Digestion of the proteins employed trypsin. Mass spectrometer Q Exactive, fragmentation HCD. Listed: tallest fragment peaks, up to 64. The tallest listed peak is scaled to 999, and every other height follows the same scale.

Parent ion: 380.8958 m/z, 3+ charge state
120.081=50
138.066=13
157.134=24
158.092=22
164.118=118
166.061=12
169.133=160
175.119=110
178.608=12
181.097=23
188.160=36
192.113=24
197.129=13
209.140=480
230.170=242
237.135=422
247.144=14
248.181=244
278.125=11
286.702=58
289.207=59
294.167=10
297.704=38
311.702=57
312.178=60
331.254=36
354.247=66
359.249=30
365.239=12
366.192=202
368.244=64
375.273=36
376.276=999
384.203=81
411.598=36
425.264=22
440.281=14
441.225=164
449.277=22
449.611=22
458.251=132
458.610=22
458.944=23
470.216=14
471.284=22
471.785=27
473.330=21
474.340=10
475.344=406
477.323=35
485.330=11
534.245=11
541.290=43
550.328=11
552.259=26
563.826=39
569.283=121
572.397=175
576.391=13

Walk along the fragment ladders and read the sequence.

Converting the precursor at m/z 380.8958 (3+) to neutral mass gives 1139.666 Da.

y series, read from the C-terminus, starting from water plus a proton (19.018):
y1 376.276: +357.258 = K(+229.16)
y2 475.344: +99.068 = V
y3 572.397: +97.053 = P
MH+ exceeds the last y ion by 568.28, corresponding to residues not identified by this step

Beginning at a proton (1.007), read the b ions from the N-terminus:
b2 237.135: +236.128 = a gap, perhaps H + V
b3 384.203: +147.068 = F
b4 441.225: +57.022 = G
b5 569.283: +128.058 = Q
What is left from the last b ion to MH+ less water: 553.38 = residues not identified by this step

So far the sequence reads <gap 236.128>FGQPVK(tmt), with masses in place of the unread parts.

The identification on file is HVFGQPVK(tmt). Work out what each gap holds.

- HV: calculated 236.127, observed 236.128
Whole peptide: calculated 1139.665 Da, measured 1139.666.

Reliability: 99%
Fragment assignments: [(120.081, "imm F"), (169.133, "internal-PV-CO"), (197.129, "internal-PV"), (209.140, "a2"), (230.170, "cleaved tag"), (237.135, "b2"), (247.144, "internal-VF"), (286.702, "y3 2+"), (359.249, "y1-NH3"), (366.192, "b3-H2O"), (376.276, "y1"), (384.203, "b3"), (441.225, "b4"), (475.344, "y2"), (541.290, "a5"), (552.259, "b5-NH3"), (569.283, "b5"), (572.397, "y3")]